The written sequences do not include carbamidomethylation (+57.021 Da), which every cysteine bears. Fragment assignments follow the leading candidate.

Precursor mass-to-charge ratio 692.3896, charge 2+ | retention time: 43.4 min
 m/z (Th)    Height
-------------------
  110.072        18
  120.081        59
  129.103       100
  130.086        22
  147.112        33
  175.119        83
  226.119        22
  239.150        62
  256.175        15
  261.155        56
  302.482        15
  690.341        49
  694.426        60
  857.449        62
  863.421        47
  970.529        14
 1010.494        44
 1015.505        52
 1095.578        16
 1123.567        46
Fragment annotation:
| m/z | ion |
|---|---|
| 175.119 | y1 +R |
| 690.341 | y6 |
| 1015.505 | y9 +PLD |
| 256.175 | b2 +VR |
| 694.426 | b6 |
| 239.150 | b2-NH3 |
Rank 1: VRIPLDEVESAR
Confidence: strong, 90%
Chemical formula: C59H102N18O20
Calculated monoisotopic mass: 1382.7518 Da
Mass error: +9.3 ppm
Intensity explained: 37%
Bond coverage: 4 of 11
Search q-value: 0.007
Measured neutral mass: 1382.765 Da

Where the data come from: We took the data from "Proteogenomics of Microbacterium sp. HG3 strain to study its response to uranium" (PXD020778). The sample material stems from Microbacterium sp. Sample conditions: strain: HG3. Proteolysis: trypsin. What were the spectra measured on? Q Exactive HF.